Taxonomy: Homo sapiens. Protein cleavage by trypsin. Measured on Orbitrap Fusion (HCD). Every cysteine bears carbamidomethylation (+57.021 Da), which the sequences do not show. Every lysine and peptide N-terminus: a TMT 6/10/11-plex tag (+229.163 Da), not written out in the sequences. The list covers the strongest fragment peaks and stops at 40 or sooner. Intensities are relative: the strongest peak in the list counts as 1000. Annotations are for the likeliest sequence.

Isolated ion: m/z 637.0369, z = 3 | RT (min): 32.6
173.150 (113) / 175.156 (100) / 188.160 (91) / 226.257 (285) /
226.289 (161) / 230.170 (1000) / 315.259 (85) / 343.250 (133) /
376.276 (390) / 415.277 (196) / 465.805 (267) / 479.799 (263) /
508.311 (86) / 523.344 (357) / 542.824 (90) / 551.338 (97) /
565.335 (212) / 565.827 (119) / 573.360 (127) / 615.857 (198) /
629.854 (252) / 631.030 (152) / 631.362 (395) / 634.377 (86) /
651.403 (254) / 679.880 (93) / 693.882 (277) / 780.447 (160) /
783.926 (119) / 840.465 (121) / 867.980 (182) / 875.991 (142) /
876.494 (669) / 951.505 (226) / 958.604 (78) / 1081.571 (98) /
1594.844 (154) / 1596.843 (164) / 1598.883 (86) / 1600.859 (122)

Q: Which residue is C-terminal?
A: Lysine, K.

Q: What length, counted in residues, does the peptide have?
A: Its length is 10 residues.

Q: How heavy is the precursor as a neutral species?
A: The neutral mass is 1908.089 Da, from (m/z − 1.00728) × 3.

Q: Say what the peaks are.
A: intact tag = 230.17, precursor-NH3^3 = 631.36, y1 = 376.28, y2 = 523.34, b8^2 = 693.88, b4^2 = 479.80, y3 = 651.40, b7^2 = 629.85, y6 = 951.51, b6^2 = 565.34, b3^2 = 415.28, y4 = 780.45, precursor-H2O^3 = 631.03, b1 = 343.25, y9^2 = 783.93, y3-NH3 = 634.38, b5^2 = 508.31, a1 = 315.26, b4 = 958.60

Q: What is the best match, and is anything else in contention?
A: LKEEGNEQFK (very strong)

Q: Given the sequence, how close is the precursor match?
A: The error is -1.9 ppm relative to the theoretical m/z of 637.0381.

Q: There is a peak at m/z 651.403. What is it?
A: The identity of the m/z 651.403 peak is y3: the last 3 residues (QFK), charge 1+.

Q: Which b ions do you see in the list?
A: b1, b3, b4, b5, b6, b7 and b8.